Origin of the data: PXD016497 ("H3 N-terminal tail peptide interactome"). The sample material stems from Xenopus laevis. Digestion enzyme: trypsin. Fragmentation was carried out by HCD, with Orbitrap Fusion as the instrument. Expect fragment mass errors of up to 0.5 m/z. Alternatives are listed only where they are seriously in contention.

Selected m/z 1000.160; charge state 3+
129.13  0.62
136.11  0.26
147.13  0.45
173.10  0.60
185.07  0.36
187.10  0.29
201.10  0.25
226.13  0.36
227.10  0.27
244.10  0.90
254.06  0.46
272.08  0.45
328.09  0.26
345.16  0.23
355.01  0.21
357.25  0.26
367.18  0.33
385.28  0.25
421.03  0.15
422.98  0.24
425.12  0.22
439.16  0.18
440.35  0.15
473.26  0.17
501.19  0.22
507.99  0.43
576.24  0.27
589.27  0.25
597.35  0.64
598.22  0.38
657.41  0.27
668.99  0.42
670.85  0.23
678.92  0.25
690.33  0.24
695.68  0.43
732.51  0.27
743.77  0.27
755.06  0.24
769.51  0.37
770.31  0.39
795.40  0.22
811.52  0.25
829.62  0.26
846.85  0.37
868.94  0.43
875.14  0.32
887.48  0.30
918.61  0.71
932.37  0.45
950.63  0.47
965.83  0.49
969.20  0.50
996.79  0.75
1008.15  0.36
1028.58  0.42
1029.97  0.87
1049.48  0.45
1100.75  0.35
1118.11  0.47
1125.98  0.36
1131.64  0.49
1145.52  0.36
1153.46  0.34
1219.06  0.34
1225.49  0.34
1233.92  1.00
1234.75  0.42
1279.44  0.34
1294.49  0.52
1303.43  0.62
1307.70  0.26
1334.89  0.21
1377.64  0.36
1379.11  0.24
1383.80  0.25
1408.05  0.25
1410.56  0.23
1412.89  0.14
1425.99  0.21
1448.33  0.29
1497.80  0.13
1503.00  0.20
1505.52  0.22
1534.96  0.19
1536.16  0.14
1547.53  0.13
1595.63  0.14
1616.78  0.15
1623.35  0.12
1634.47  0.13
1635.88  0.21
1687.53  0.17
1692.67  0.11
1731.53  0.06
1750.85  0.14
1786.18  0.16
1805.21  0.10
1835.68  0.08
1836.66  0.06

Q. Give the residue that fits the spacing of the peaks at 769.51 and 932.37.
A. Observed difference: 162.86. Matching residue: tyrosine (Y). Residue mass: 163.06.

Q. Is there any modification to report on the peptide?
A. Modifications to report: none.

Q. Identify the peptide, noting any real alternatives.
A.
#1 LASLFGMDQTVSGPGNESFQYTAPKQPK (0.99)

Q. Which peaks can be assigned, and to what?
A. y1-H2O = 129.13, Y immonium = 136.11, y1 = 147.13, b2 = 185.07, y2-H2O = 226.13, y2 = 244.10, b3-H2O = 254.06, b3 = 272.08, a4 = 357.25, b4-H2O = 367.18, b4 = 385.28, b6 = 589.27, y5 = 597.35, y7 = 769.51, y15(2+) = 846.85, y16(2+) = 875.14, b18-H2O(2+) = 887.48, y17(2+) = 918.61, y8 = 932.37, b11-H2O = 1145.52, y23(2+) = 1233.92, y11 = 1294.49, y24(2+) or b13 = 1307.70, y26(2+) = 1408.05, y16-NH3 = 1731.53, y17 = 1835.68, y17 13C = 1836.66

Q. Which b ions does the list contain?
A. b2, b3, b4 and b6.

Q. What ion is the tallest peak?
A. Identity of m/z 1233.92: y23(2+) - the last 23 residues (GMDQTVSGPGNESFQYTAPKQPK), charge 2+.

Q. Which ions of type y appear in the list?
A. y1, y2, y5, y7, y8, y11, y15, y16, y17, y23 and y26.